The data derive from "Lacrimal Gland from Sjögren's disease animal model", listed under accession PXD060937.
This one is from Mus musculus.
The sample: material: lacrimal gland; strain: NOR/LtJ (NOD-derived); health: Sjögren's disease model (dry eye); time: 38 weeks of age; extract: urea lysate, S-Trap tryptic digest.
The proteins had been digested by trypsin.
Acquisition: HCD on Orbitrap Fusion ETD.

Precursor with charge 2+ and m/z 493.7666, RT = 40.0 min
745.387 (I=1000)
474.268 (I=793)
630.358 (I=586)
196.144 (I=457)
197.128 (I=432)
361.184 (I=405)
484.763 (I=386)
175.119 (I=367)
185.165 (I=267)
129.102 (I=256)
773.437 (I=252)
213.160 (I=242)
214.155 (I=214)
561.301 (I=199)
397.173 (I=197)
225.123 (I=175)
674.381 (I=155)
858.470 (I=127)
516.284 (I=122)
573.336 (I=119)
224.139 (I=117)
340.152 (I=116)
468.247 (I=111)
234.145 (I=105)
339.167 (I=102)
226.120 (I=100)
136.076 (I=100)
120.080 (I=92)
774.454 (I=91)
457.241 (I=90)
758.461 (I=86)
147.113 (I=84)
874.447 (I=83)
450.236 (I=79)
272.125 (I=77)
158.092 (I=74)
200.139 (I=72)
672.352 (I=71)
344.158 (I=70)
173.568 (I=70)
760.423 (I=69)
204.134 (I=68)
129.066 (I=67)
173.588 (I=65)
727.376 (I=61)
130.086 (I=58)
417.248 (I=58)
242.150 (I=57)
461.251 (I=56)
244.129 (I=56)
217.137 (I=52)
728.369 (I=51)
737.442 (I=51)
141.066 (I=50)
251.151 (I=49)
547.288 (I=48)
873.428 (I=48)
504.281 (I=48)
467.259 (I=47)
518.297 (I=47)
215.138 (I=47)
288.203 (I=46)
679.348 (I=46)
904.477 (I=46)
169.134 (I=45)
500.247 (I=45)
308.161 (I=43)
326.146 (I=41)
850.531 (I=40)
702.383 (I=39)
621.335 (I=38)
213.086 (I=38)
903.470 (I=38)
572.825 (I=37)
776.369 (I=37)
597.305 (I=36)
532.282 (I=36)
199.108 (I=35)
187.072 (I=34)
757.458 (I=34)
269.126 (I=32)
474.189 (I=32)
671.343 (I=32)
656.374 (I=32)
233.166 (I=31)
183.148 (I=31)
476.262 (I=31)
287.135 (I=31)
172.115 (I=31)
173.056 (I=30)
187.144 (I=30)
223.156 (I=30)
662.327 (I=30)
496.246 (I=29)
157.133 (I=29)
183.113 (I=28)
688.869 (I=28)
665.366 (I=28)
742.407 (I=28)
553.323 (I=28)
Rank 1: QLDGVLGER
Conf.: very strong
PTMs: none | Formula: C41H71N13O15 | Precursor error: -0.6 ppm | Share of listed intensity explained: 48% | Source protein: Keratin, type II cytoskeletal 5 (Krt5, Q922U2) | Protein positions: 223-231 | Organism: Mus musculus | Order not shown by the fragments: G7-E8
Identified fragments: 158.092 (y1-NH3), 173.056 (int DG), 175.119 (y1), 187.072 (int GE), 214.155 (a2), 224.139 (b2-H2O), 225.123 (b2-NH3), 242.150 (b2), 272.125 (int DGV), 287.135 (y2-NH3), 339.167 (b3-H2O), 340.152 (b3-NH3), 344.158 (y3-NH3), 361.184 (y3), 397.173 (b4-NH3), 457.241 (y4-NH3), 474.268 (y4), 484.763 (prec-H2O²⁺), 496.246 (b5-NH3), 573.336 (y5), 630.358 (y6), 665.366 (b7-H2O), 727.376 (y7-H2O), 745.387 (y7), 858.470 (y8)
Likely co-fragmented peptide: LVVLGSGGVGK (2+), giving 147.113 (y1), 204.134 (y2), 213.160 (b2), 417.248 (y5), 504.281 (y6), 561.301 (y7), 674.381 (y8)